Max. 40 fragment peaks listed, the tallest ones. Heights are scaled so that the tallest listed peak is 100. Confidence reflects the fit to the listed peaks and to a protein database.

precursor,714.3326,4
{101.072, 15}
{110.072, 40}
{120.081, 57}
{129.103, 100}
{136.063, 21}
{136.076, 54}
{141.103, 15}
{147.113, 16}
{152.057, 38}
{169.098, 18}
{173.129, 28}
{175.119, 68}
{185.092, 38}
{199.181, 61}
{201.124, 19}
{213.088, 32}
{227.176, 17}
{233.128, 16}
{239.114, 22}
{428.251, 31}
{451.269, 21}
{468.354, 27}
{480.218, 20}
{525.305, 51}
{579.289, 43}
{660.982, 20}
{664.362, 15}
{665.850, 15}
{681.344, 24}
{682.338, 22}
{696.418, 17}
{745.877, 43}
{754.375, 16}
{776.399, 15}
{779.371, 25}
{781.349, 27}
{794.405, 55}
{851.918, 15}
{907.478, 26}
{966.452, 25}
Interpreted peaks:
129.103	y1-H2O
794.405	b7
136.076	imm(Y)
525.305	y5
745.877	y15-H3PO4++
110.072	imm(H)
428.251	y4
239.114	b2
682.338	b12++
451.269	b4
147.113	y1
851.918	y17-H3PO4++
776.399	b7-H2O
Interpretation: HTVILDDPYPDPAGMREPSAS[Phospho]PPPSK [likely]; or HTVILDDPYPDPAGMREPS[Phospho]ASPPPSK [long shot]
From protein: Peptidyl-prolyl cis-trans isomerase-like 4 (cyp-6, Q871A4)
Residues: 169-194
Taxon: Neurospora crassa

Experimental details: Sample organism: Neurospora crassa. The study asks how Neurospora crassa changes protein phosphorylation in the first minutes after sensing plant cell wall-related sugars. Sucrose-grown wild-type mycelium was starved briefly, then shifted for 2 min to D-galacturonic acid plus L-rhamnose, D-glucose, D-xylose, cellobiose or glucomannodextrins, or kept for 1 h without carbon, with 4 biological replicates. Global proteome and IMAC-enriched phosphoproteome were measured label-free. The protease used was trypsin. Note that the instrument was Q Exactive.